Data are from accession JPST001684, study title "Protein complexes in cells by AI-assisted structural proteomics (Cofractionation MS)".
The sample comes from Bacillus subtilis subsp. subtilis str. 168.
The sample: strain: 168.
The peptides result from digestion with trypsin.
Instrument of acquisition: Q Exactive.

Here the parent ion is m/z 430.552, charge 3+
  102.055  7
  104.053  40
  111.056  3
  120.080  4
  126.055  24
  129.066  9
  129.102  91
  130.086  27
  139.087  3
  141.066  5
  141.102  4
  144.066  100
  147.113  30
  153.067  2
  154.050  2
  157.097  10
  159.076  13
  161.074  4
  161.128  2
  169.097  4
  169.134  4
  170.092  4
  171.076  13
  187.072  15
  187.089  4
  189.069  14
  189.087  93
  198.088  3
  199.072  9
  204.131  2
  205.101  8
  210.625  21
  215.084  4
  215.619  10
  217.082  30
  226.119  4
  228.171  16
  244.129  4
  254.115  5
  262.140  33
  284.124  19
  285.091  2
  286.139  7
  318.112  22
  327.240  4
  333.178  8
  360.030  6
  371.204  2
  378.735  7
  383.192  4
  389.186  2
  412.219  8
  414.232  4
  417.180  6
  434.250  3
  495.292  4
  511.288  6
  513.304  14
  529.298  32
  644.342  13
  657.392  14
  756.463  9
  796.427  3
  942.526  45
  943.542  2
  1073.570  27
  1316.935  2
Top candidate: DTMGEVKVPADK (very strong, 99%)
Modifications: none
Molecular formula: C54H92N14O20S
Bonds covered: 9 of 11
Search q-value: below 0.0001
From protein: Fumarate hydratase class II (fumC, P07343)
Position in protein: 8-19
Taxon: Bacillus subtilis
Explained peaks: Imm-E (102.055), Imm-M (104.053), y1-H2O (129.102), y1-NH3 (130.086), internal-PA-CO (141.102), y1 (147.113), internal-GE-CO (159.076), internal-MG-CO (161.074), internal-PA (169.097), internal-GE (187.072), internal-MG (189.069), a2 (189.087), b2-H2O (199.072), y4^2 (215.619), b2 (217.082), internal-VK (228.171), y2-H2O (244.129), y2 (262.140), internal-PAD (284.124), internal-GEV (286.139), internal-MGE (318.112), internal-VKV (327.240), y3 (333.178), y7^2 (378.735), internal-VPAD (383.192), y4-H2O (412.219), internal-GEVK (414.232), internal-MGEV (417.180), y8-H2O^2 (434.250), y5-H2O (511.288), y5 (529.298), y6 (657.392), y7 (756.463), y9 (942.526), y10 (1073.570)